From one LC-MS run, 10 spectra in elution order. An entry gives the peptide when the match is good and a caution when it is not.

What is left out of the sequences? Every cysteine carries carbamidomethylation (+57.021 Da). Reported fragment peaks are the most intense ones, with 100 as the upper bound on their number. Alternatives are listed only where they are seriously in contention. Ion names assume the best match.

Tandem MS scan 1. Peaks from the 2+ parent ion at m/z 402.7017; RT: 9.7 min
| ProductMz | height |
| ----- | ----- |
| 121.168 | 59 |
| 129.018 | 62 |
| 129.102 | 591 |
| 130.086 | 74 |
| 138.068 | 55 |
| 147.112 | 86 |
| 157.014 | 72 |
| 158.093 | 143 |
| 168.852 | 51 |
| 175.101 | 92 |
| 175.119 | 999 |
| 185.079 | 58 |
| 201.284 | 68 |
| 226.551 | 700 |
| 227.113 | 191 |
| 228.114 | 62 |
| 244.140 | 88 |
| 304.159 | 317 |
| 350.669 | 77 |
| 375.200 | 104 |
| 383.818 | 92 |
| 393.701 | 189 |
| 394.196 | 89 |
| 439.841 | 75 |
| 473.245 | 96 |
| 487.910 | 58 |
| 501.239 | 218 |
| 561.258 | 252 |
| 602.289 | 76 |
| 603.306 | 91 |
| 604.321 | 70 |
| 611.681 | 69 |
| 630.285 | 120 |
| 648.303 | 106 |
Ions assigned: 175.119 is y1 | 304.159 is y2 | 375.200 is y3 | 561.258 is y5 | 648.303 is y6 | 244.140 is b2 | 501.239 is b5 | 630.285 is b6 | 158.093 is y1-NH3 | 227.113 is b2-NH3 | 473.245 is a5 | 602.289 is a6 | 393.701 is p-H2O^2 | 394.196 is p-NH3^2 | 228.114 is b2-NH3 isotope
What it could be:
1. RSDAAER (0.95)
Modified residues: none | Bond coverage: 5 of 6 | Precursor neutral mass: 803.389 Da

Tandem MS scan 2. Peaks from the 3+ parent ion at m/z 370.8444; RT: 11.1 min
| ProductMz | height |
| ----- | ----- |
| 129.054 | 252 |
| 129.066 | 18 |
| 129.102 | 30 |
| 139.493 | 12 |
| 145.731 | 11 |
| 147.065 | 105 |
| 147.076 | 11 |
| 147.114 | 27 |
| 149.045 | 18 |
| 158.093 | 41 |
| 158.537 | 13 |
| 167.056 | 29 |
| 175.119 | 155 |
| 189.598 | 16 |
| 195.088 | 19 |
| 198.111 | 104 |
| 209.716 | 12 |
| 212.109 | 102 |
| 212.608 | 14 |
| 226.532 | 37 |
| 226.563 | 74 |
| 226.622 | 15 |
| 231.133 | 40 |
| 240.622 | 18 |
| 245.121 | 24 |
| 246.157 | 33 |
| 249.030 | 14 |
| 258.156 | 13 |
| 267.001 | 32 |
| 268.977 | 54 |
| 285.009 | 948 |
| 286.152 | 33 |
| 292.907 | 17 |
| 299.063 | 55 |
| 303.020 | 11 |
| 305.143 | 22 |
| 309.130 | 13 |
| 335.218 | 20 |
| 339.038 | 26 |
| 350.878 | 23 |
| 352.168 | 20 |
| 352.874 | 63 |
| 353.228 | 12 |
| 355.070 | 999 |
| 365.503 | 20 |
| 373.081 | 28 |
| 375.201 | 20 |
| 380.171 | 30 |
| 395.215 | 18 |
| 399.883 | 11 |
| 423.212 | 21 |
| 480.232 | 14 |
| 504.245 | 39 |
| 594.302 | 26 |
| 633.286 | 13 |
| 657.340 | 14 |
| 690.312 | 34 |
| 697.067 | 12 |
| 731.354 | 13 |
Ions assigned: 175.119 is y1 | 594.302 is y4 | 731.354 is y5 | 195.088 is b2 | 309.130 is b3 | 380.171 is b4 | 158.093 is y1-NH3
What it could be:
1. HGNAHQQYR (0.90)
Modified residues: none | Bond coverage: 5 of 8 | Precursor neutral mass: 1109.511 Da

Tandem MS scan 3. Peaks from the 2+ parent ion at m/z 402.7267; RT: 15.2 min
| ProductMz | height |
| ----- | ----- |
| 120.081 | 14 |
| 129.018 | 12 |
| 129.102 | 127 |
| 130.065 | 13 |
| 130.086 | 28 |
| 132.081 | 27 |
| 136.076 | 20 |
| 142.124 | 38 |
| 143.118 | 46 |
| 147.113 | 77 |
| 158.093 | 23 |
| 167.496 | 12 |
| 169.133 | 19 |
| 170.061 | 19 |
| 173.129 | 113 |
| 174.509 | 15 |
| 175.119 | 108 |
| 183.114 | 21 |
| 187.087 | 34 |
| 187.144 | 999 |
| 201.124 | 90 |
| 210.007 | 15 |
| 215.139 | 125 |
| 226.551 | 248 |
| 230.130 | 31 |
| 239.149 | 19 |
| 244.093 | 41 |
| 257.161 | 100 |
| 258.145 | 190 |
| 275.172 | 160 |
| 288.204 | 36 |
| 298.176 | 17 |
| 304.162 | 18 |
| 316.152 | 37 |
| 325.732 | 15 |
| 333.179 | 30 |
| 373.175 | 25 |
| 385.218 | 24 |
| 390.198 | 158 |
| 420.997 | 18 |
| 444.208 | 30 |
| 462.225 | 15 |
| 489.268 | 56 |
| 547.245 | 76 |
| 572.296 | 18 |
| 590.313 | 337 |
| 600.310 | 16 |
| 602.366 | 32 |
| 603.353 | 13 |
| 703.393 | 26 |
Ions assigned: 147.113 is y1 | 275.172 is y2 | 390.198 is y3 | 489.268 is y4 | 590.313 is y5 | 703.393 is y6 | 215.139 is b2 | 129.102 is y1-H2O | 130.086 is y1-NH3 | 257.161 is y2-H2O | 258.145 is y2-NH3 | 373.175 is y3-NH3 | 298.176 is b3-H2O | 187.144 is a2 | 173.129 is int. TV-CO | 183.114 is int. TV-H2O | 201.124 is int. TV | 244.093 is int. DQ | 316.152 is int. TVD | 444.208 is int. TVDQ
What it could be:
1. TLTVDQK (0.99)
Modified residues: none | Bond coverage: 6 of 6 | Precursor neutral mass: 803.439 Da

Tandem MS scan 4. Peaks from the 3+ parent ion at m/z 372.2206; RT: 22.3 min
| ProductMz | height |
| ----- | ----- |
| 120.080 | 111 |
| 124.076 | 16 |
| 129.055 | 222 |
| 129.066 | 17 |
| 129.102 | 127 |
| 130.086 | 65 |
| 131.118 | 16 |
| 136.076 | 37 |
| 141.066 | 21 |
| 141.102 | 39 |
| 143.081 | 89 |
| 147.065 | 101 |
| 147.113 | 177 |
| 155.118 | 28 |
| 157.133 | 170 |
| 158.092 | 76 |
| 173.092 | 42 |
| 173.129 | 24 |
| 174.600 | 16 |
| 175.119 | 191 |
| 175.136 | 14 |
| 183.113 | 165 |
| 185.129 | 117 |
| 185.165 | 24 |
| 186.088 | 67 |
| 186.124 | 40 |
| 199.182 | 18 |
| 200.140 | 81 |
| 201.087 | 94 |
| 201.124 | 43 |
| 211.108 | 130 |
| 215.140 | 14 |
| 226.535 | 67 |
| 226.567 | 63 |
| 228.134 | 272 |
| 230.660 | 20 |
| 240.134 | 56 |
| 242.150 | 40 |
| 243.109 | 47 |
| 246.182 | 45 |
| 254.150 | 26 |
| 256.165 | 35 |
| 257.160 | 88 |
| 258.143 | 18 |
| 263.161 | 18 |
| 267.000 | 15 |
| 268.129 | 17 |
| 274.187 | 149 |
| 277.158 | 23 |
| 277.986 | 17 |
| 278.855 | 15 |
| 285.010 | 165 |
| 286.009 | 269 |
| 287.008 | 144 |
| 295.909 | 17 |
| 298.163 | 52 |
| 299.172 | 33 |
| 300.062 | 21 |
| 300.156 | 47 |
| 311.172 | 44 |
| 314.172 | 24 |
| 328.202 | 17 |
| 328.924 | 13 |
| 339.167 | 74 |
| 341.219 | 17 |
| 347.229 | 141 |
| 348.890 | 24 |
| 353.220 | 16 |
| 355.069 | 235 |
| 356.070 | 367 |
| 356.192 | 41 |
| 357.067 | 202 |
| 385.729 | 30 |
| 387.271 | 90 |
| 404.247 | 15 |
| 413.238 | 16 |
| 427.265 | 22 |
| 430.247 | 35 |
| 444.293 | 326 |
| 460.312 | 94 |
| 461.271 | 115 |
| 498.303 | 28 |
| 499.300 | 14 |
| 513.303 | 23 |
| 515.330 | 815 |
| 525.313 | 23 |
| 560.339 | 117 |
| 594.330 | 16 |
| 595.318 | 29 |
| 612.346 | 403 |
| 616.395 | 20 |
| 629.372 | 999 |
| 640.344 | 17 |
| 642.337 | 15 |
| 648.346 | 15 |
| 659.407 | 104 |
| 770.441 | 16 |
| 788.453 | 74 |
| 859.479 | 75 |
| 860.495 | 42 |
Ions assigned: 147.113 is y1 | 404.247 is y3 | 461.271 is y4 | 560.339 is y5 | 659.407 is y6 | 788.453 is y7 | 859.479 is y8 | 430.247 is y8^2 | 143.081 is b2 | 256.165 is b3 | 129.102 is y1-H2O | 130.086 is y1-NH3 | 258.143 is y2-H2O | 770.441 is y7-H2O | 513.303 is y10-H2O^2
What it could be:
1. AALAEVVGKEK (0.90)
Modified residues: none | Bond coverage: 8 of 10 | Precursor neutral mass: 1113.640 Da

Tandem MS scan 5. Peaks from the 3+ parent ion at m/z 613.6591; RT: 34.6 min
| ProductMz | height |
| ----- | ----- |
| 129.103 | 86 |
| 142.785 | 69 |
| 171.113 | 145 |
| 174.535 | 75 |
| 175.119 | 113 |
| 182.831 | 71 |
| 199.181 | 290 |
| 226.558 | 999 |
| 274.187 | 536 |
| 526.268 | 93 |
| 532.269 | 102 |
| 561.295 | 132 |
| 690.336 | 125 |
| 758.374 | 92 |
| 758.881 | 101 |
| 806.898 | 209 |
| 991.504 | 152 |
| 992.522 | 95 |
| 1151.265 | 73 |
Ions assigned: 175.119 is y1 | 274.187 is y2 | 561.295 is y5 | 690.336 is y6 | 991.504 is y9 | 758.374 is y14^2 | 806.898 is y15^2 | 199.181 is a2 | 758.881 is y14^2 isotope
What it could be:
1. LIPTGTQHTSIETADVR (0.90)
Modified residues: none | Bond coverage: 7 of 16 | Precursor neutral mass: 1837.955 Da

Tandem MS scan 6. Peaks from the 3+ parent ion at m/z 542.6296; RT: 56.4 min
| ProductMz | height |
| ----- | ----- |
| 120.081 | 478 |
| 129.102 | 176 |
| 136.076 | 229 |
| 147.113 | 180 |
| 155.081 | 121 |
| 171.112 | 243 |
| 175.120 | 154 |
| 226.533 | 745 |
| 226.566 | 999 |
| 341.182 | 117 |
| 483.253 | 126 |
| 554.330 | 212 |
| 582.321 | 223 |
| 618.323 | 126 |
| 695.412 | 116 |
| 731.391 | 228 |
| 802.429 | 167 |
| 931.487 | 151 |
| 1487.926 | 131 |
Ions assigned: 147.113 is y1 | 731.391 is y7 | 802.429 is y8 | 931.487 is y9 | 171.112 is b2 | 483.253 is b6 | 582.321 is b7 | 695.412 is b8 | 129.102 is y1-H2O | 554.330 is a7 | 341.182 is int. PSGV
What it could be:
1. VAAPSGVIEAGEVEVAK (0.90)
Modified residues: none | Bond coverage: 7 of 16 | Precursor neutral mass: 1624.867 Da

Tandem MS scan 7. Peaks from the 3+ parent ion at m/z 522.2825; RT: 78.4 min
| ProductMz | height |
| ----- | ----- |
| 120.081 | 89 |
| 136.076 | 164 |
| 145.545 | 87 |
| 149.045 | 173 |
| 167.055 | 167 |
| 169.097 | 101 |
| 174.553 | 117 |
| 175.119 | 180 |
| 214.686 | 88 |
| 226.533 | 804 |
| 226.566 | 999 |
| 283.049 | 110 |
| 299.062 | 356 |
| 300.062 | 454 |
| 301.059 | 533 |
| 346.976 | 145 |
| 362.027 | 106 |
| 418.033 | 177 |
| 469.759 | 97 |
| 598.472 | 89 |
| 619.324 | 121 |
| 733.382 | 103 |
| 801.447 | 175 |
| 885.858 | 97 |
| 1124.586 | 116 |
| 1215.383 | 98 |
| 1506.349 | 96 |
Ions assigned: 175.119 is y1 | 801.447 is y7 | 469.759 is y8^2 | 1124.586 is y10 | 619.324 is y11^2 | 733.382 is y13^2
What it could be:
1. VDLLDAHDLLAVDR (0.90)
Modified residues: none | Bond coverage: 6 of 13 | Precursor neutral mass: 1563.826 Da

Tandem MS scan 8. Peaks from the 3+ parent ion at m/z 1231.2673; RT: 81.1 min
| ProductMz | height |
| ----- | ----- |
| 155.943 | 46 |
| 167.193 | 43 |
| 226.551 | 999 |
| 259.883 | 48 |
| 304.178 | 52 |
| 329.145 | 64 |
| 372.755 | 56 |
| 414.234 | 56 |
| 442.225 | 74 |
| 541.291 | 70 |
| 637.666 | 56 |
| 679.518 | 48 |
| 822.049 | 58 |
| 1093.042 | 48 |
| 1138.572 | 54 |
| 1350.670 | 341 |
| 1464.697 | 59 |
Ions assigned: 1138.572 is y11 | 1350.670 is y13 | 329.145 is b4 | 442.225 is b5 | 541.291 is b6
What it could be:
1. VGGDIVIEVTADKDAVNNCGNSLPDSLSTGGFNTVR (0.60)
2. other (0.40)
Precursor neutral mass: 3690.780 Da

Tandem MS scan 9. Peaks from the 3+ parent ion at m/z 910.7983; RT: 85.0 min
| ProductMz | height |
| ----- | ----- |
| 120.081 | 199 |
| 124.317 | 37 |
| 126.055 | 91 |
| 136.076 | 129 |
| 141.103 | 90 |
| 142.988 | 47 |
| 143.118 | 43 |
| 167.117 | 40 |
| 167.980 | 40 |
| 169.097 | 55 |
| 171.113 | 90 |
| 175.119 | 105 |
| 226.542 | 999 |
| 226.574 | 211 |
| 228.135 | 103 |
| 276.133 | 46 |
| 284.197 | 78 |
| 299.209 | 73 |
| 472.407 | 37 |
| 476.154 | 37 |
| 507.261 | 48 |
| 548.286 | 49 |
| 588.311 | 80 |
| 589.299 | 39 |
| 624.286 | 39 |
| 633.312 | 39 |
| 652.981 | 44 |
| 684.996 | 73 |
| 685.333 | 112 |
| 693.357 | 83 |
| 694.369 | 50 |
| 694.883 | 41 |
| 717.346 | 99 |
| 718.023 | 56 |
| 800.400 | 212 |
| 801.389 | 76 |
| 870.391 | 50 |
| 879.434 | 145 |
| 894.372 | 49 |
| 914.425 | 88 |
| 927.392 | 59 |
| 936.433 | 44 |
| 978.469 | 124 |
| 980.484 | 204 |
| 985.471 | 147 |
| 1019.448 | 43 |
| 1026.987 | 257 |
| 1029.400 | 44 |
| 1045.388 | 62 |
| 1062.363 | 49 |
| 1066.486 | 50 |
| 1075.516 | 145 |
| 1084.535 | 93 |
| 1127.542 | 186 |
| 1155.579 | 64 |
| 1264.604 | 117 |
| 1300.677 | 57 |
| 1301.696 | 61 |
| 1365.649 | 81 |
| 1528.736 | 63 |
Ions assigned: 175.119 is y1 | 588.311 is y5 | 800.400 is y7 | 914.425 is y8 | 985.471 is y9 | 1084.535 is y10 | 1155.579 is y11 | 171.113 is b2 | 284.197 is b3 | 1300.677 is b13 | 685.333 is y6-H2O | 633.312 is y12-H2O^2 | 143.118 is a2 | 120.081 is imm F
What it could be:
1. GLIVTDPHAPEAVFQAVANPDAINDR (0.90)
Modified residues: none | Bond coverage: 10 of 25 | Precursor neutral mass: 2729.373 Da

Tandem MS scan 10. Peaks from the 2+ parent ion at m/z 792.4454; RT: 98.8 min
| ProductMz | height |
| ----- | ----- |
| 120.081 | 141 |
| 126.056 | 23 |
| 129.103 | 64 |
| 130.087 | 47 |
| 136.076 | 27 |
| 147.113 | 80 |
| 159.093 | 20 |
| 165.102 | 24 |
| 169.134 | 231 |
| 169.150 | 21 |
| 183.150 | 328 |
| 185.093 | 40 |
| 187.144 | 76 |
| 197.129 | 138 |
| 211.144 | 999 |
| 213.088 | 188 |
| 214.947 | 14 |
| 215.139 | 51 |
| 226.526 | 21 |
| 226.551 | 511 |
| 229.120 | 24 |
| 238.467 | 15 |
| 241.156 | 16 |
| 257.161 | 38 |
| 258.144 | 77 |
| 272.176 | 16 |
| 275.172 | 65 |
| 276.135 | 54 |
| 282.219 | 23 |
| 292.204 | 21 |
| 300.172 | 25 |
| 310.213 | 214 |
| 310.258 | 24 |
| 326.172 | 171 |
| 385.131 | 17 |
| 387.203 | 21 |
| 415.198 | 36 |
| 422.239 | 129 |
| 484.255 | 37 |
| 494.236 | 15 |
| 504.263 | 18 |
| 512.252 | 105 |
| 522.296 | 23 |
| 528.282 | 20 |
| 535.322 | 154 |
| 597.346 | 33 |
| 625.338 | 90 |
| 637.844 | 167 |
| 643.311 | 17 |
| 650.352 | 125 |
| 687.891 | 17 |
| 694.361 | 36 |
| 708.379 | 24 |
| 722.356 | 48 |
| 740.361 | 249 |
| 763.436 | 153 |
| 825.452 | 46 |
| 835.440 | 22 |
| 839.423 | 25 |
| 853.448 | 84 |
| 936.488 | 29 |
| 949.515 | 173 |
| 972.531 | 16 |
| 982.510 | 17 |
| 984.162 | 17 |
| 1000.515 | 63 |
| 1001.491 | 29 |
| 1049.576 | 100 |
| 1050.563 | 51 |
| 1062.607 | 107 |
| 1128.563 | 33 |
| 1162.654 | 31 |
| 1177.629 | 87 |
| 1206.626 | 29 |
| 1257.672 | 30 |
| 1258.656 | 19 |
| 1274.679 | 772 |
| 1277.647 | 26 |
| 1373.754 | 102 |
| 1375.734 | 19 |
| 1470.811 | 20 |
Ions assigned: 147.113 is y1 | 275.172 is y2 | 422.239 is y3 | 535.322 is y4 | 650.352 is y5 | 763.436 is y6 | 949.515 is y7 | 1062.607 is y8 | 1177.629 is y9 | 1274.679 is y10 | 637.844 is y10^2 | 1373.754 is y11 | 1470.811 is y12 | 211.144 is b2 | 310.213 is b3 | 522.296 is b5 | 1049.576 is b9 | 1162.654 is b10 | 129.103 is y1-H2O | 130.087 is y1-NH3 | 257.161 is y2-H2O | 258.144 is y2-NH3 | 292.204 is b3-H2O | 183.150 is a2 | 282.219 is a3 | 169.134 is int. PV-CO | 185.093 is int. PD-CO | 197.129 is int. PV | 213.088 is int. PD | 229.120 is int. DL | 272.176 is int. LW-CO | 276.135 is int. FQ | 300.172 is int. LW | 326.172 is int. PDL | 415.198 is int. DLW | 512.252 is int. PDLW | 528.282 is int. DLWL | 625.338 is int. PDLWL | 740.361 is int. PDLWLD | 120.081 is imm F | 159.093 is imm W
What it could be:
1. LPVPDLWLDIFQK (0.99)
Modified residues: none | Bond coverage: 12 of 12 | Precursor neutral mass: 1582.876 Da

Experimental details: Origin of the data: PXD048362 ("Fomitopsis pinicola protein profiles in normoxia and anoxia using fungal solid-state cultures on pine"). The sample is from Fomitopsis pinicola. Digest: trypsin. What were the spectra measured on? Orbitrap Exploris 480.